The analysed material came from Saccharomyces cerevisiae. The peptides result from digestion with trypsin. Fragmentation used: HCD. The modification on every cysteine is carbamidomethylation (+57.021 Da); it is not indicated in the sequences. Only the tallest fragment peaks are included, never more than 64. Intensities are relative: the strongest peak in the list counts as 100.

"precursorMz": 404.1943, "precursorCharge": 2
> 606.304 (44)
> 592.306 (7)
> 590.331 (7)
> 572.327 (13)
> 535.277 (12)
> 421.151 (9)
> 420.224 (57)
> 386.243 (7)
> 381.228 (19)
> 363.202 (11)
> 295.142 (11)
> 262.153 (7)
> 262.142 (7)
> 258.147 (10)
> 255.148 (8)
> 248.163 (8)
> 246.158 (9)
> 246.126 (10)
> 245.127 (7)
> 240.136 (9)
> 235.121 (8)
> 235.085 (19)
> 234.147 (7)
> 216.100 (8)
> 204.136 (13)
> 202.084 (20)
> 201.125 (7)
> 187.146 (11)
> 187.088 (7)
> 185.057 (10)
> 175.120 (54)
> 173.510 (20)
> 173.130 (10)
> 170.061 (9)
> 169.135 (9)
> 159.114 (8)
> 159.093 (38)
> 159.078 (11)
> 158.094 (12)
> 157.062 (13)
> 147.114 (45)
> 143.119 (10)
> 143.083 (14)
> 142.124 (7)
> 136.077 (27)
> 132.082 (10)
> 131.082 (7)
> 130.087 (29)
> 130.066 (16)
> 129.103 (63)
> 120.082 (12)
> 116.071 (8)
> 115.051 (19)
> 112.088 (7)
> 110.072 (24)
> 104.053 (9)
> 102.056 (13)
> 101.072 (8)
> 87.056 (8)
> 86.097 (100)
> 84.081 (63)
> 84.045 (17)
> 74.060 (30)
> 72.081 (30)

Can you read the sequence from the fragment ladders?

A neutral mass of 806.374 Da follows from the precursor at m/z 404.1943 with charge 2+.

y ions, from the C-terminus, starting at water plus a proton (19.018):
y1 175.120: +156.102 = R
y2 262.153: +87.033 = S
y3 363.202: +101.049 = T
y4 420.224: +57.022 = G
y5 606.304: +186.080 = W
Last y -> MH+ (whole peptide): 201.08 = a gap that may be N + S (this step gives no order)

From these steps alone: [gap 201.08]WGTSR.

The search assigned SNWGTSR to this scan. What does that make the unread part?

201.08: SN, 201.075 by calculation
The peptide's calculated mass is 806.367 Da.

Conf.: 0.99
Peak annotations: 74.06 = imm T, 87.06 = imm N, 112.09 = imm R-NH3, 158.09 = y1-NH3+, 159.09 = imm W, 175.12 = y1+, 185.06 = b2-NH3+, 202.08 = b2+, 245.13 = y2-NH3+, 262.15 = y2+, 295.14 = y5-NH3++, 363.20 = y3+, 420.22 = y4+, 606.30 = y5+